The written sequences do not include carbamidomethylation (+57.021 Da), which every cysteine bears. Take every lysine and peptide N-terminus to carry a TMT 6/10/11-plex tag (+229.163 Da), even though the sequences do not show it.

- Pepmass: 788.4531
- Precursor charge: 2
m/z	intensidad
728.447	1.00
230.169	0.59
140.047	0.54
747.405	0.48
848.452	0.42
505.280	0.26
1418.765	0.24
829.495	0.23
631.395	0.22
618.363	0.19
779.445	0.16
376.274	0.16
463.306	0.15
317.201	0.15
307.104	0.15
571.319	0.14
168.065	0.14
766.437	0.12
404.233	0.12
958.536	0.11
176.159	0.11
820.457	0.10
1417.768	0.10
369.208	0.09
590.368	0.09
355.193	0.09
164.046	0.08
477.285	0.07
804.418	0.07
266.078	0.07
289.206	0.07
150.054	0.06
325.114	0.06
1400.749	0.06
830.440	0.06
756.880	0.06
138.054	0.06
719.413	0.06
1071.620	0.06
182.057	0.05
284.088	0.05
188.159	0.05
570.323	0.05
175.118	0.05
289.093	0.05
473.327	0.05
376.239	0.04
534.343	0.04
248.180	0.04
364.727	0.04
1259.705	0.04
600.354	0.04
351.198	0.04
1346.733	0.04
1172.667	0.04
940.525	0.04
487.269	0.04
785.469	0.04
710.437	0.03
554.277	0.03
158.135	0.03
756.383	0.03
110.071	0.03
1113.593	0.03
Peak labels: tag ion 230.169, a1 289.206, b1 317.201, y5++ 364.727, a2 376.239, y1 376.274, b2 404.233, y2 463.306, a3 477.285, b3-H2O 487.269, b3 505.280, y3 534.343, a4 590.368, b4-H2O 600.354, b4 618.363, y4 631.395, y5-H2O 710.437, a5 719.413, y5 728.447, b5 747.405, parent-H2O++ 779.445, a6 820.457, y6 829.495, b6-H2O 830.440, b6 848.452, y7-H2O 940.525, y7 958.536, y8 1071.620, b9 1113.593, y9 1172.667, y10 1259.705
Matches:
1. SSTIETPPASK, almost certain
Mods: only the fixed ones | Elemental formula: C63[13C]8H120N14[15N]2O23 | Precursor error: -0.3 ppm | Explained intensity: 64% | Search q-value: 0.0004 | Protein match: Dedicator of cytokinesis protein 7 (NEMVEDRAFT_v1g241086, A7RW14) | Position in protein: 444-454

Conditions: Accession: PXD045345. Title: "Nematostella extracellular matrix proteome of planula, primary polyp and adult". Sample species: Nematostella vectensis. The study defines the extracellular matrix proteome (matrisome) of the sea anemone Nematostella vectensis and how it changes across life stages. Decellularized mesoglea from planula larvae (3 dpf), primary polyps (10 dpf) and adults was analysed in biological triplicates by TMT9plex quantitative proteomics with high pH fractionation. Recorded for this sample: material: decellularized mesoglea (extracellular matrix). Proteolysis was carried out with trypsin. The experiment used Q Exactive as its mass spectrometer.